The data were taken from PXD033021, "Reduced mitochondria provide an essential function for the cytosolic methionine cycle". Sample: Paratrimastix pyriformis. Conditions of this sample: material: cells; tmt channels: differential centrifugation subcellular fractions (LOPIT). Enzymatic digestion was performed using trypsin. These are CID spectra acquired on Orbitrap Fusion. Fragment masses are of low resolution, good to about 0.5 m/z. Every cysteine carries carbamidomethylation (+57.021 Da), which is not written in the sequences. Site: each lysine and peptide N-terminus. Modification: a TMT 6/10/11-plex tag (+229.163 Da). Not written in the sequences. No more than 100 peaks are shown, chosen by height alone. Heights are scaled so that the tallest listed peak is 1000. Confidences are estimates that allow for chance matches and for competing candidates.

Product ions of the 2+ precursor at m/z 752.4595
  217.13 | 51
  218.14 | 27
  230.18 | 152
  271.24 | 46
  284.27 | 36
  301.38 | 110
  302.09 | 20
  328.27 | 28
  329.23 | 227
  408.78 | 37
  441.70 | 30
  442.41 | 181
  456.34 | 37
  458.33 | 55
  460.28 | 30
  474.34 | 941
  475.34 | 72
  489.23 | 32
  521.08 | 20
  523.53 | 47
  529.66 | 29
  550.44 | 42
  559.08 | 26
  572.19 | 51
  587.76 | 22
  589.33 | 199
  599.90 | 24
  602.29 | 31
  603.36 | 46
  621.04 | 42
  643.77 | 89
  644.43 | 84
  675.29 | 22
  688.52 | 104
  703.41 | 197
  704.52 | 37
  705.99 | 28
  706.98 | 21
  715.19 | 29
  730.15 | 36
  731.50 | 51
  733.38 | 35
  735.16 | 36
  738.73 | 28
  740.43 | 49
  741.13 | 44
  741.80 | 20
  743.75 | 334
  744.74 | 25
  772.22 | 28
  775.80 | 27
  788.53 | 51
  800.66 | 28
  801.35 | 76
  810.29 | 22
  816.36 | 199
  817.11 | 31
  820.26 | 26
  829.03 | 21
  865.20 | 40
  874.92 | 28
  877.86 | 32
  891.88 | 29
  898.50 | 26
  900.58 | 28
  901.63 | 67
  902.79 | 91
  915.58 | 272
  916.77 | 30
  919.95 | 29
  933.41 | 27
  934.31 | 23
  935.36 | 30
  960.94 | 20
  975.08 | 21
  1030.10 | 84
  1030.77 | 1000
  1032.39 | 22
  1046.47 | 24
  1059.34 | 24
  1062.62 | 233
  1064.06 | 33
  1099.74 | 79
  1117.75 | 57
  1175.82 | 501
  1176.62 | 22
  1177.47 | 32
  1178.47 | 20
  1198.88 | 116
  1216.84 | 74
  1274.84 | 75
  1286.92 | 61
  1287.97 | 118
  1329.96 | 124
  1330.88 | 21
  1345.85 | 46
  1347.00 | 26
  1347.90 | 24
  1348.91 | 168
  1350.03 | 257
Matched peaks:
| m/z | ion |
|---|---|
| 474.34 | y4 |
| 688.52 | y6 |
| 1062.62 | y9 |
| 1175.82 | y10 |
| 329.23 | b1 |
| 442.41 | b2 |
| 703.41 | b4 |
| 816.36 | b5 |
| 1030.77 | b7 |
| 1117.75 | b8 |
| 1216.84 | b9 |
| 1329.96 | b10 |
| 271.24 | y2-NH3 |
| 456.34 | y4-H2O |
| 1099.74 | b8-H2O |
| 1198.88 | b9-H2O |
| 301.38 | a1 |
| 589.33 | y5 or b3 |
| 915.58 | y8 or b6 |
| 743.75 | parent-H2O^2 |
| 475.34 | y4 13C |
| 704.52 | b4 13C |
| 1330.88 | b10 13C |
Putative peptide: VLFNIVDSVIR
Confidence: 0.99
Elemental formula: C67[13C]4H119N16[15N]O18
Intensity explained: 61%
Bonds covered: 8 of 10
Protein: Eukaryotic translation initiation factor 3 subunit F (PAPYR_5136, A0ABQ8UM62)
Species: Paratrimastix pyriformis
Termini: one end was not made by the enzyme